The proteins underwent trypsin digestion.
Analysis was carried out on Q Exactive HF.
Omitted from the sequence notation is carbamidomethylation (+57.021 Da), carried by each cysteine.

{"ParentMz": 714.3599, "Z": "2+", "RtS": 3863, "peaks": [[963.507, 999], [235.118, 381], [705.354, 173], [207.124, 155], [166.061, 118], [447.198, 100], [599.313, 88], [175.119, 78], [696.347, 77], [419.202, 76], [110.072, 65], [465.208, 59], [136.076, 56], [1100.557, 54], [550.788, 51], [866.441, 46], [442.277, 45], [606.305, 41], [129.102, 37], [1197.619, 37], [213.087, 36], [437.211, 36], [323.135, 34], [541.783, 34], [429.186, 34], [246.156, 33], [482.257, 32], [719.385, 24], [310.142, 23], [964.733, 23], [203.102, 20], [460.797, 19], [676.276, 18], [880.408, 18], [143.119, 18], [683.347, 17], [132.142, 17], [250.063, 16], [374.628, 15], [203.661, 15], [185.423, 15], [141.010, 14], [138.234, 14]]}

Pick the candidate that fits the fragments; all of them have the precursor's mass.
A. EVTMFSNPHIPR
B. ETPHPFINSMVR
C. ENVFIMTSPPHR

It's B: ETPHPFINSMVR.

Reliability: 99%
Fragment ions:
- 110.072: H immonium
- 175.119: y1
- 203.102: a2
- 207.124: internal-PH-28
- 213.087: b2-18
- 235.118: internal-PH
- 310.142: b3-18
- 437.211: a4
- 447.198: b4-18
- 465.208: b4
- 482.257: y8^2
- 541.783: y9-18^2
- 550.788: y9^2
- 599.313: y10^2
- 606.305: y5
- 705.354: parent-18^2
- 719.385: y6
- 963.507: y8
- 1100.557: y9
- 1197.619: y10